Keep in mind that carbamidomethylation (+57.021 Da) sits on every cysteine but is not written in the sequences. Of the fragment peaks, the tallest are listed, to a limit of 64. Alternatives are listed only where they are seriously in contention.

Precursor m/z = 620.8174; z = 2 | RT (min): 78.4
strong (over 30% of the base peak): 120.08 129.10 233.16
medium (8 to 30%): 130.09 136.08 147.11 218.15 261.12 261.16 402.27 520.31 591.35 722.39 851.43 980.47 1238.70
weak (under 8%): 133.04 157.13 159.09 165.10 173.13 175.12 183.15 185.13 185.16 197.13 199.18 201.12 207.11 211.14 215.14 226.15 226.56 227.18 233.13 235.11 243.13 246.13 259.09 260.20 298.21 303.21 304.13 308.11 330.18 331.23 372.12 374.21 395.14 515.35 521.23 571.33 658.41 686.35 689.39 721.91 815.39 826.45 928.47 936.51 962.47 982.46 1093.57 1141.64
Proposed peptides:
1. FLEEMAPYLK | 99%
Elemental formula: C59H89N11O16S; Calculated mass: 1239.6209 Da; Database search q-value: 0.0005; Protein match: Uncharacterized protein (Ferpe_0254, H9UA57); Residues: 102-111; Protein's organism: Fervidobacterium pennivorans; Measured neutral mass: 1239.620 Da; Order taken from the database: F1-L2, P7-Y8
Fragment assignments:
* 120.08 = immonium F
* 129.10 = y1-H2O+
* 130.09 = y1-NH3+
* 136.08 = immonium Y
* 147.11 = y1+
* 215.14 = internal LE-CO
* 233.13 = internal PY-CO
* 233.16 = a2+
* 243.13 = internal LE
* 259.09 = internal EE
* 260.20 = y2+
* 261.12 = internal PY
* 261.16 = b2+
* 374.21 = internal PYL
* 520.31 = y4+
* 591.35 = y5+
* 722.39 = y6+
* 851.43 = y7+
* 962.47 = y8-H2O+
* 980.47 = y8+

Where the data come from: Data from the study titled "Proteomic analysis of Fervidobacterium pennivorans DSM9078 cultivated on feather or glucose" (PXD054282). Species: Fervidobacterium pennivorans DSM 9078. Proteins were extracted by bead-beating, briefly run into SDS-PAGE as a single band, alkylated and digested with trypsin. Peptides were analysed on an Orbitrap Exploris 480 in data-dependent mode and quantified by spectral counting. Sample details: strain: DSM 9078; genome: CP003260. The sample was digested using trypsin. The spectra were recorded on Orbitrap Exploris 480.